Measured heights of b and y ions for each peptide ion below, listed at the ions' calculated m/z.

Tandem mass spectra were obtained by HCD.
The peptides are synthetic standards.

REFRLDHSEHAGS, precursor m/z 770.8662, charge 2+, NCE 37
286.151 22 b2
371.167 69 y4
409.219 44 b6^2
477.749 8 b7^2
500.210 13 y5
521.265 9 b8^2
585.786 60 b9^2
587.242 22 y6
589.320 12 b4
654.316 52 b10^2
689.834 17 b11^2
702.405 12 b5
718.345 34 b12^2
724.301 100 y7
817.432 91 b6
952.412 6 y9
954.490 6 b7
1108.513 12 y10
1170.565 7 b9
1255.581 11 y11

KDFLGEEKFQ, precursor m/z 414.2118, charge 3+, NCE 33
147.076 45 y1
244.129 32 b2
281.155 1 b5^2
294.145 30 y2
369.177 3 y6^2
391.198 100 b3
422.240 21 y3
504.282 11 b4
551.282 30 y4
561.303 12 b5
680.325 6 y5
690.346 3 b6
737.346 8 y6

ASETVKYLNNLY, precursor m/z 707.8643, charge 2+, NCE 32
159.076 51 b2
182.081 71 y1
288.119 15 b3
295.165 44 y2
389.167 43 b4
488.235 37 b5
503.764 8 b9^2
560.785 25 b10^2
617.327 18 b11^2
779.393 74 b7
799.398 6 y6
892.477 58 b8
927.493 29 y7
1006.520 86 b9
1026.562 7 y8
1120.563 100 b10
1127.609 9 y9
1233.647 5 b11
1256.652 4 y10

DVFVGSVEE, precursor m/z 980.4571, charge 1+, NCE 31
215.103 42 b2
277.103 14 y2
362.171 100 b3
376.171 6 y3
461.239 25 b4
518.261 12 b5
520.225 4 y5
605.293 14 b6
619.293 8 y6

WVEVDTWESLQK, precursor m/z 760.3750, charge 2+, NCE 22
147.113 7 y1
275.171 7 y2
286.155 69 b2
388.255 2 y3
415.198 36 b3
475.287 16 y4
514.266 16 b4
604.330 11 y5
617.801 4 y10^2
629.293 7 b5
667.335 2 y11^2
730.341 4 b6
790.409 13 y6
891.457 16 y7
1006.484 42 y8
1045.463 2 b8
1105.552 36 y9
1234.595 100 y10
1333.663 9 y11
1373.637 2 b11

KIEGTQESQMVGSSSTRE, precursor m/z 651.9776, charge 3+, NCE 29
148.060 36 y1
242.186 3 b2
304.162 3 y2
371.229 5 b3
393.703 7 b7^2
405.209 3 y3
411.701 3 y8^2
437.219 4 b8^2
492.241 18 y4
501.249 7 b9^2
566.769 8 b10^2
579.273 16 y5
616.303 5 b11^2
644.814 3 b12^2
649.288 8 y12^2
657.357 7 b6
666.305 20 y6
723.327 100 y7
786.399 9 b7
792.352 3 y15^2
822.395 33 y8
873.431 5 b8
903.936 5 b17^2
953.436 11 y9
1001.490 24 b9
1132.530 17 b10

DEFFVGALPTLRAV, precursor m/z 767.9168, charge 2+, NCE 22
189.123 1 y2
245.077 14 b2
345.224 8 y3
392.145 40 b3
458.309 2 y4
498.814 2 y10^2
539.214 44 b4
559.356 1 y5
572.348 5 y11^2
638.282 36 b5
645.882 9 y12^2
656.409 100 y6
673.859 3 b12^2
695.304 7 b6
709.377 3 b13^2
766.341 22 b7
769.493 25 y7
840.530 11 y8
879.425 26 b8
897.552 78 y9
996.620 23 y10
1143.688 6 y11

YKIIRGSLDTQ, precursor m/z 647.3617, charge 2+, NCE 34
147.076 82 y1
248.124 49 y2
292.166 40 b2
363.151 3 y3
405.250 27 b3
409.748 1 b7^2
466.290 3 b8^2
518.334 2 b4
523.803 12 b9^2
565.830 13 y10^2
574.327 9 b10^2
674.435 10 b5
731.456 2 b6
776.390 13 y7
818.488 6 b7
889.474 43 y8
931.572 13 b8
1002.558 100 y9
1046.599 74 b9
1130.653 12 y10
1147.647 13 b10